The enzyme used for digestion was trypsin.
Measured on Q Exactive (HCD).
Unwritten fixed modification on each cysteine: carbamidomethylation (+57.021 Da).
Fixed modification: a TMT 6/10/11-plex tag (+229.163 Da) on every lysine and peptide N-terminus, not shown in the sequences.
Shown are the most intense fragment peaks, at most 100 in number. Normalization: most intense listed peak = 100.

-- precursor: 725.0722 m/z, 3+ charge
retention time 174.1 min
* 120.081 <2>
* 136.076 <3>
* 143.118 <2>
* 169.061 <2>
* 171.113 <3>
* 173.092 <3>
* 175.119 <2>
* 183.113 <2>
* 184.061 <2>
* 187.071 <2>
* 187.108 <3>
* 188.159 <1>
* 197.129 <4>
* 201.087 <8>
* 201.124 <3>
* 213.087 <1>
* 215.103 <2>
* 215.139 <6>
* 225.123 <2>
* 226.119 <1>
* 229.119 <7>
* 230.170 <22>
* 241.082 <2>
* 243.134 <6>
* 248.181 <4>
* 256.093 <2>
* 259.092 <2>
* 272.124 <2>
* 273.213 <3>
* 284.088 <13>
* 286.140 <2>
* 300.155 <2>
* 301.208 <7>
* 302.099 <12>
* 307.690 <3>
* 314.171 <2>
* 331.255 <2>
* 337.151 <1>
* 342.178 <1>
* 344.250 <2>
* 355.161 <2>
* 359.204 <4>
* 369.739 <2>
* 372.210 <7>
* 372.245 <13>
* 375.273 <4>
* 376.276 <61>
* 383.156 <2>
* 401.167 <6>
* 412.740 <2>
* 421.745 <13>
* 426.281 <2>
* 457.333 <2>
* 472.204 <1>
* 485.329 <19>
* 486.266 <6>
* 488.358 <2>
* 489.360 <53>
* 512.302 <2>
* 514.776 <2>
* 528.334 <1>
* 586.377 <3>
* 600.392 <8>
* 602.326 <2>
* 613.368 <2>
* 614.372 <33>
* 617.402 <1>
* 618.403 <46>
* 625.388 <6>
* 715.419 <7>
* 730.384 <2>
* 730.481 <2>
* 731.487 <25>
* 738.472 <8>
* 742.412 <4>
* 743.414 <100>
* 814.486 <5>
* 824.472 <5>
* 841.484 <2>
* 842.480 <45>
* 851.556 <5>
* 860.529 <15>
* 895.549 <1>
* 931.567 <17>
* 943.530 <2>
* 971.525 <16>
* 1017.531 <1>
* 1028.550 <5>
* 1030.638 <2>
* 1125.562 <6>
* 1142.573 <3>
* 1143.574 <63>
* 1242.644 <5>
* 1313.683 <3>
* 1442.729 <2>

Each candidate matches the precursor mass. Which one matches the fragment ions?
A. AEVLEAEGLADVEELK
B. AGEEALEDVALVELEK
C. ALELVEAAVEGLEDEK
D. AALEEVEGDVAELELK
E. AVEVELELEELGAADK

D, peptide AALEEVEGDVAELELK. Ion types: b and y; matched: 7 for A, 5 for B, 2 for C, 19 for D and 2 for E.

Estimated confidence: 99%
Ion assignments:
b5 743.414
b9 1143.574
y1 376.276
y2 489.360
y3 618.403
b6 842.480
b4 614.372
y4 731.487
tag ion 230.170
b3 485.329
y6 931.567
b7 971.525
y5 860.529
b2 372.245
internal-EGD-18 284.088
internal-EGD 302.099
internal-AE 201.087
y3-18 600.392
a5 715.419
b1 301.208
internal-EV 229.119
internal-LE 243.134
internal-VEGD 401.167
b9-18 1125.562
internal-LE-28 215.139
b6-18 824.472
b10 1242.644
a6 814.486
b8 1028.550
internal-VA 171.113
internal-DV-28 187.108
internal-EV-28 201.124
internal-AE-28 173.092
b11 1313.683
a1 273.213
a4 586.377
internal-VEG 286.140
b12 1442.729
internal-EG-18 169.061
a3 457.333
y7 1030.638
internal-GDV 272.124
internal-EE 259.092
internal-ALE 314.171
a2 344.250
internal-VAE 300.155
internal-DV 215.103
a7 943.530
internal-LE-18 225.123
internal-EE-18 241.082
internal-VA-28 143.118
internal-EG 187.071